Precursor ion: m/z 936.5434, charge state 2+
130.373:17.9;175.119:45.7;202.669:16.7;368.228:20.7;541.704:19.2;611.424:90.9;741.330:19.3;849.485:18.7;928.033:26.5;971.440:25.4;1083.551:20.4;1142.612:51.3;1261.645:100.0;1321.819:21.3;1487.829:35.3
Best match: LIIFSRPMSTDLLPIR 0.90
Mods: none
Chemical formula: C86H146N22O22S
Monoisotopic mass: 1871.0703 Da
Intensity explained: 74%
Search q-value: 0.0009
Protein match: Nephrocystin 3-like N-terminal domain-containing protein (ASPBRDRAFT_162737, A0A1L9U5M6)
Protein positions: 423-438
Species: Aspergillus brasiliensis
Neutral mass: 1871.072 Da
Residues whose order the peaks leave open: L1-R6, P7-D11, P14-I15
Assigned peaks: 175.119 is y1, 368.228 is y3-NH3, 611.424 is y5, 849.485 is b15++, 928.033 is precursor-NH3++, 1142.612 is y10, 1261.645 is b11, 1487.829 is b13

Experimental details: The sample derives from Aspergillus brasiliensis CBS 101740. Recorded for this sample: strain: CBS 101740; material: conidia; treatment: untreated control; dose: 0 J/cm2. Digestion enzyme: trypsin. MS instrument: Q Exactive HF.